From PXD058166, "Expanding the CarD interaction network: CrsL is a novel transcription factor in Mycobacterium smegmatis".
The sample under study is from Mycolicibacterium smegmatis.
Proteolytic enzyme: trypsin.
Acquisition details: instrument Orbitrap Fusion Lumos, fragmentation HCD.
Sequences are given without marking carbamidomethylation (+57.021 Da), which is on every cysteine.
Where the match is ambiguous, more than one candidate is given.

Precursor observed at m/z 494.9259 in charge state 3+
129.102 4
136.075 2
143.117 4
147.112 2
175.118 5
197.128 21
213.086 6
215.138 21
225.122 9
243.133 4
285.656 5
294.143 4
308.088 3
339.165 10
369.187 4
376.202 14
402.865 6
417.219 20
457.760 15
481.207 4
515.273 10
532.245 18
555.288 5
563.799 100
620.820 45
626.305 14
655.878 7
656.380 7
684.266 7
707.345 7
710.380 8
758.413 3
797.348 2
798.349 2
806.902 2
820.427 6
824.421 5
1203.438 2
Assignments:
  175.118 y1 +R
  417.219 y3 +NQ
  532.245 y4 +D
  758.413 y6 +LI
  457.760 y7^2+ +R
  515.273 y8^2+ +D
  563.799 y9^2+ +P
  376.202 y9^3+
  620.820 y10^2+ +N
  243.133 b2 +EL
  555.288 y9-NH3^2+
  225.122 b2-H2O
  339.165 b3-H2O
  707.345 b6-H2O
  820.427 b7-H2O
  215.138 a2
  213.086 int(PD)
  369.187 int(PDR)
  710.380 int(PDRLID)
Candidate: ELNPDRLIDNQR
Assignment confidence: very strong, 99%
Other candidates: none close
Modifications: none
Theoretical neutral mass: 1481.7587 Da
Precursor error: -1.9 ppm
Matched intensity: 75%
Species: Mycolicibacterium smegmatis
Observed mass: 1481.756 Da
Stretches of unproven order: E1-L2, N10-Q11